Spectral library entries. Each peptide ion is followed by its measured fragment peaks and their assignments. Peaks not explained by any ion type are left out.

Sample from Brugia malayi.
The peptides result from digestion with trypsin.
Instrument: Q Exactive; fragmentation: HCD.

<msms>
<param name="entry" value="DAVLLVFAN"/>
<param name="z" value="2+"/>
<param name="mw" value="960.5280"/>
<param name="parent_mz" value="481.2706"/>
<MZ>116.034 120.081 133.060 143.117 159.076 171.112 185.164 187.071 191.117 199.180 204.097 213.159 219.112 219.148 227.175 247.143 258.144 286.139 326.243 351.165 399.223 484.310 512.308 611.374</MZ>
<intensity>5 100 80 10 30 6 12 65 14 14 21 21 19 13 19 11 5 64 7 12 31 6 16 8</intensity>
<ann>"y1-NH3" "Imm-F" "y1" "int(AV-CO)" "a2" "int(AV)" "int(VL-CO)" "b2" "int(FA-CO)" "int(LL-CO)" "y2" "int(VL)" "int(FA)" "int(VF-CO)" "int(LL)" "int(VF)" "a3" "b3" "int(VLL)" "y3" "b4" "a5" "b5" "b6"</ann>
</msms>
Chance of being right: 0.99

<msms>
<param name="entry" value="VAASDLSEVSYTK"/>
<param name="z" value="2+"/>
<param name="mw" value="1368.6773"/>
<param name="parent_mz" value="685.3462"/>
<MZ>102.055 129.102 130.086 136.076 141.066 143.118 147.113 159.076 171.113 183.113 201.123 217.081 229.118 242.150 248.160 256.092 274.103 298.139 316.149 498.255 597.323 813.396 926.479 1041.510 1128.542 1199.580</MZ>
<intensity>22 47 27 43 13 80 30 12 100 12 21 18 15 15 33 21 14 15 15 31 15 42 19 21 26 30</intensity>
<ann>"Imm-E" "y1-H2O" "y1-NH3" "Imm-Y" "int(AS-H2O)" "a2" "y1" "int(AS)" "b2" "int(LS-H2O)" "int(LS)" "int(SE)" "int(DL)" "b3" "y2" "int(ASD-H2O)" "int(ASD)" "int(SDL-H2O)" "int(SDL)" "y4" "y5" "y7" "y8" "y9" "y10" "y11"</ann>
</msms>
Chance of being right: 0.99